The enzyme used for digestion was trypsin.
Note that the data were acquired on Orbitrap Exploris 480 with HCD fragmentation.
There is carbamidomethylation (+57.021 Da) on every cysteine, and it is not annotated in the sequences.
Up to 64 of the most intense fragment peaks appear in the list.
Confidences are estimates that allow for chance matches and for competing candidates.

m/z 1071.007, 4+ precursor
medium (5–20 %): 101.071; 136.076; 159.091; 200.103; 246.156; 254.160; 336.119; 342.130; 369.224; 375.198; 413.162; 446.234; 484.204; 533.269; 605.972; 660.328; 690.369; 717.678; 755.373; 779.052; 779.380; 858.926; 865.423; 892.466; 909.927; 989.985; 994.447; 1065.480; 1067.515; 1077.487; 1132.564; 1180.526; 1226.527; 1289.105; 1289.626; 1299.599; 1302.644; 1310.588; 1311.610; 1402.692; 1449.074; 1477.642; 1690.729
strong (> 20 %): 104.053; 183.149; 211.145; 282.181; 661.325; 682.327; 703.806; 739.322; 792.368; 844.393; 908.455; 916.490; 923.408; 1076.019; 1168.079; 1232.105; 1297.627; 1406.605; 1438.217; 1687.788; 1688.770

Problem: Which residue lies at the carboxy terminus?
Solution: It is arginine (R).

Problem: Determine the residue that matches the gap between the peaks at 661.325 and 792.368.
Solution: The residue matching the gap of 131.043 is methionine (M), residue mass 131.040.

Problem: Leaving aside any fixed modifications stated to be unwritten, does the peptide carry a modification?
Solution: No reportable modification.

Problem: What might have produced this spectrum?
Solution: RPQGQDPIKYGDVFDVYGDLAQMPIAPEDAAMMQSAEAR
Confidence: very high

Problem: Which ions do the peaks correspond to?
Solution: 101.07 (immonium Q), 104.05 (immonium M), 136.08 (immonium Y), 183.15 (int. PI-CO), 200.10 (int. AQ), 211.15 (int. PI), 246.16 (y2), 254.16 (b2), 282.18 (int. PIA), 336.12 (int. YGD), 342.13 (int. PED), 375.20 (y3), 446.23 (y4), 484.20 (int. PEDAA), 533.27 (y5), 605.97 (b16(3+)), 660.33 (b17(3+)), 661.33 (y6), 682.33 (b6), 703.81 (y13(2+)), 717.68 (b19(3+)), 739.32 (y14(2+)), 755.37 (b20(3+)), 779.05 (b21(3+)), 779.38 (b7), 792.37 (y7), 844.39 (y16(2+)), 858.93 (b15(2+)), 865.42 (b23(3+)), 892.47 (b8), 908.46 (b16(2+)), 909.93 (y17(2+)), 923.41 (y8), 989.99 (b17(2+)), 994.45 (y9), 1065.48 (y10), 1067.52 (b19-NH3(2+)), 1076.02 (b19(2+)), 1132.56 (b20(2+)), 1168.08 (b21(2+)), 1180.53 (y11), 1232.11 (b22(2+)), 1289.11 (b23-NH3(2+)), 1297.63 (b23(2+)), 1402.69 (b25(2+)), 1406.61 (y13), 1438.22 (b26(2+)), 1477.64 (y14), 1687.79 (y16)

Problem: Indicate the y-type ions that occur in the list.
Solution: y2, y3, y4, y5, y6, y7, y8, y9, y10, y11, y13, y14, y16 and y17.

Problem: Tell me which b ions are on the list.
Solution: b2, b6, b7, b8, b15, b16, b17, b19, b20, b21, b22, b23, b25 and b26.

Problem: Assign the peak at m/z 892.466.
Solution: m/z 892.466 is labelled b8, which refers to the first 8 residues (RPQGQDPI), charge 1+.